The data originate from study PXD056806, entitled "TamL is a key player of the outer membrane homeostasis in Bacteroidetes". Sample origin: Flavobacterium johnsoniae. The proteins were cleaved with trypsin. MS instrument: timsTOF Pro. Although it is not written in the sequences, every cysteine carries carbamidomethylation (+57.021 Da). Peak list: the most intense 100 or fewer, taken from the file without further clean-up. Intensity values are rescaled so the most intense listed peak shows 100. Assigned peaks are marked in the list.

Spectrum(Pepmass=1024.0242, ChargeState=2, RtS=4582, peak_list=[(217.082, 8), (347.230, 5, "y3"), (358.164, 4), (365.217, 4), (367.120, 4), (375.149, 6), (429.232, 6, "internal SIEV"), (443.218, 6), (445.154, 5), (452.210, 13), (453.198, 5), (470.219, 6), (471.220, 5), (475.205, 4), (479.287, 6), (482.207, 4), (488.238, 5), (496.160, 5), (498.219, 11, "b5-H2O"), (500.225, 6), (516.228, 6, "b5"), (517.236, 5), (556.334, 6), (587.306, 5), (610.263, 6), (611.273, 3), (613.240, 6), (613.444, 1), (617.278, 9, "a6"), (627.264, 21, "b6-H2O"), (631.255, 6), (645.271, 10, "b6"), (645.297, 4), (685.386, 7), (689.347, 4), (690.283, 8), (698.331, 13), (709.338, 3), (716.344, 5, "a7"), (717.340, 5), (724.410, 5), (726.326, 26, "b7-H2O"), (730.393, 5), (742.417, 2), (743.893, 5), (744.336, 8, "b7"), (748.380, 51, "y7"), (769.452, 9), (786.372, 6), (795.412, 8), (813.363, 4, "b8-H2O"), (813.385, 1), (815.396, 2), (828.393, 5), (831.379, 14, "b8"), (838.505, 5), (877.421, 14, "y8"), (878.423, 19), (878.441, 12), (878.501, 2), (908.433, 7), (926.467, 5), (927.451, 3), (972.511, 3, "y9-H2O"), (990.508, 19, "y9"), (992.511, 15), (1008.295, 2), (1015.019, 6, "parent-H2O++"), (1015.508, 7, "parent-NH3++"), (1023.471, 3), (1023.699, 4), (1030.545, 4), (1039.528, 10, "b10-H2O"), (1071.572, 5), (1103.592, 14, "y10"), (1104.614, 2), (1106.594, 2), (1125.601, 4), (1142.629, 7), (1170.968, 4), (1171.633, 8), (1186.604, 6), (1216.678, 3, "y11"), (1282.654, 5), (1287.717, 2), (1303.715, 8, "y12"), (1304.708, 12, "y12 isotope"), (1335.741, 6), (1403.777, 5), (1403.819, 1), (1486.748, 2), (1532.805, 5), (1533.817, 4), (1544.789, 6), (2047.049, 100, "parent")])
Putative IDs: {"EGESIEVSLLLEGESQSLK": "99%"}
Modified residues: none
Elemental formula: C87H147N21O35
Calculated monoisotopic mass: 2046.0368 Da
Intensity explained: 50%
Species: Flavobacterium johnsoniae